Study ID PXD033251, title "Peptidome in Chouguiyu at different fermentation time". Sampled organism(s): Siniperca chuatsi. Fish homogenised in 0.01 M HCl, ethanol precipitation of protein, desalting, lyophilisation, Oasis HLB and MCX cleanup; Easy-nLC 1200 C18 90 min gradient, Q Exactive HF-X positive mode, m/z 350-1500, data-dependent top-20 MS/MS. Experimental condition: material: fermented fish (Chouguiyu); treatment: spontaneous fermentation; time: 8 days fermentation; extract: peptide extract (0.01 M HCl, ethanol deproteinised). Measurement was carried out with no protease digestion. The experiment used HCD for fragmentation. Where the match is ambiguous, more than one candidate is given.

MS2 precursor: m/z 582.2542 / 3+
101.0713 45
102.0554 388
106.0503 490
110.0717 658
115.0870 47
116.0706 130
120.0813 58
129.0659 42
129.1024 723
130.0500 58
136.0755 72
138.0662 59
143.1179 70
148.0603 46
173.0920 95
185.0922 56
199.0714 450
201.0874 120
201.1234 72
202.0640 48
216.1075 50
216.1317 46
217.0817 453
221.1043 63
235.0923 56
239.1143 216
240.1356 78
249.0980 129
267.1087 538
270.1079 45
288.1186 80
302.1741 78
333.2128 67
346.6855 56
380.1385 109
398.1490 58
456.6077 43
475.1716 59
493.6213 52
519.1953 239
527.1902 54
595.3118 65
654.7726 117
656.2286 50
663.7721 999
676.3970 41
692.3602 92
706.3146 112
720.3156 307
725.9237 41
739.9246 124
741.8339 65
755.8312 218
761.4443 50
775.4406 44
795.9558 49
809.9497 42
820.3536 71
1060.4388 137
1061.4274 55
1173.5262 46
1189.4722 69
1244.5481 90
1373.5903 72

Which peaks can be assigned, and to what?
y1 +S at 106.0503, y2 +E at 235.0923, b2 +HE at 267.1087, b3 +M at 398.1490, b4 +E at 527.1902, b5 +E at 656.2286, b11(2+) at 663.7721, b12(2+) +I at 720.3156, b13(2+) +A at 755.8312, b14(2+) +E at 820.3536, y2-H2O at 217.0817, y3-H2O at 288.1186, b2-H2O at 249.0980, b3-H2O at 380.1385, b11-H2O(2+) at 654.7726, a2 at 239.1143, int(EA-CO) at 173.0920, int(EA) at 201.0874, imm(Q) at 101.0713, imm(E) at 102.0554, imm(H) at 110.0717

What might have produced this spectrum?
HEMEEAQERADIAES - 0.99

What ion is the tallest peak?
The peak at m/z 663.7721 belongs to b11(2+), i.e. the first 11 residues (HEMEEAQERAD), charge 2+.

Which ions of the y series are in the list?
y1 and y2.